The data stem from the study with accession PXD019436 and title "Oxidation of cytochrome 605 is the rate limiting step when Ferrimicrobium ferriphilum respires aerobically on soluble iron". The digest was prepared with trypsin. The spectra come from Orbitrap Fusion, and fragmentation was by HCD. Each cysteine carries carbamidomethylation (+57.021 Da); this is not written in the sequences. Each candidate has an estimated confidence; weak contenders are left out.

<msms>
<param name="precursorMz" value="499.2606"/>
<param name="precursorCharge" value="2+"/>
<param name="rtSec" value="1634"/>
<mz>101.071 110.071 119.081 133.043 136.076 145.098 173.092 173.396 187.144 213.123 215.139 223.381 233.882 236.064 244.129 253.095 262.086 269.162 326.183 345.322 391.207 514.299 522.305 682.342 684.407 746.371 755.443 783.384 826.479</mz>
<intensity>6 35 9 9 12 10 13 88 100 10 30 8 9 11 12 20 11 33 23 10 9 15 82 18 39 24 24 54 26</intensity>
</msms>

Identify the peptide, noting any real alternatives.
TLTCPVGHL 99%

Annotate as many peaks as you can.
{"imm H": 110.07, "imm C(cam)": 133.04, "a2": 187.14, "b2": 215.14, "internal TC": 262.09, "y2": 269.16, "y3": 326.18, "internal PVGH": 391.21, "y5": 522.31, "y6": 682.34, "y7": 783.38}